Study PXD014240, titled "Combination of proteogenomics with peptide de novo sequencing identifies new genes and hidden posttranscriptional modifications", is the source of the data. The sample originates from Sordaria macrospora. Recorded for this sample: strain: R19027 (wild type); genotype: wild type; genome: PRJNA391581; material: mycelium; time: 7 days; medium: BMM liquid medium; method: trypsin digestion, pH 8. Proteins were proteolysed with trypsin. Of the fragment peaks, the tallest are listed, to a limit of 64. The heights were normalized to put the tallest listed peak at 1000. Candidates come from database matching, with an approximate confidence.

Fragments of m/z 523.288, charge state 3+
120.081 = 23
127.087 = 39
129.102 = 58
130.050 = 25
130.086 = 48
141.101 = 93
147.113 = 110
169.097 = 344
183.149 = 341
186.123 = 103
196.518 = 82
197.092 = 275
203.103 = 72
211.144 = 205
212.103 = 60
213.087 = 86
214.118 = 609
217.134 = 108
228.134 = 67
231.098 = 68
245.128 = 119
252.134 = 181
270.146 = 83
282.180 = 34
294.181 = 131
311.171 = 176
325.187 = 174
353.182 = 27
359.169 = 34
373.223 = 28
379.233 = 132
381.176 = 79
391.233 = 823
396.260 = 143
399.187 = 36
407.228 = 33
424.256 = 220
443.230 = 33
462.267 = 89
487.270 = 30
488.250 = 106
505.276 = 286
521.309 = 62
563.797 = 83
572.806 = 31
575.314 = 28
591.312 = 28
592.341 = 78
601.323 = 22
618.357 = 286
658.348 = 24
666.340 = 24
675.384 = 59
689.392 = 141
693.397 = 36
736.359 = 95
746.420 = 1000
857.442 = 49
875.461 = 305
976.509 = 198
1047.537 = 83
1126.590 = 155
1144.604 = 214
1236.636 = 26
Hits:
1. VNPLPATEGALNPFK	0.99
Monoisotopic mass: 1566.8406 Da | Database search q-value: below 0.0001 | Residues the ladder does not order: V1-N2
What each peak is:
y7: 746.420
y3: 391.233
b2: 214.118
int(PA): 169.097
int(PL-CO): 183.149
y8: 875.461
y5: 618.357
y4: 505.276
b2-NH3: 197.092
b4: 424.256
y11: 1144.604
int(PL): 211.144
y9: 976.509
int(PAT-H2O): 252.134
b3: 311.171
int(NPL): 325.187
y11-H2O: 1126.590
a4: 396.260
y6: 689.392
int(PLPA): 379.233
y2: 294.181
int(PF): 245.128
y1: 147.113
int(PF-CO): 217.134
y4-NH3: 488.250
a2: 186.123
int(PA-CO): 141.101
int(TE-H2O): 213.087
y10: 1047.537
int(PAT): 270.146
y11-H2O++: 563.797
b6: 592.341
int(TE-CO): 203.103
int(TE): 231.098
int(LN): 228.134
b5: 521.309
int(NP): 212.103
b7-H2O: 675.384
y1-H2O: 129.102
y8-H2O: 857.442
y1-NH3: 130.086
b7: 693.397
int(PATE): 399.187
int(NPF): 359.169
int(LPA): 282.180
b4-NH3: 407.228
y11++: 572.806
b6-NH3: 575.314
y3-H2O: 373.223
imm F: 120.081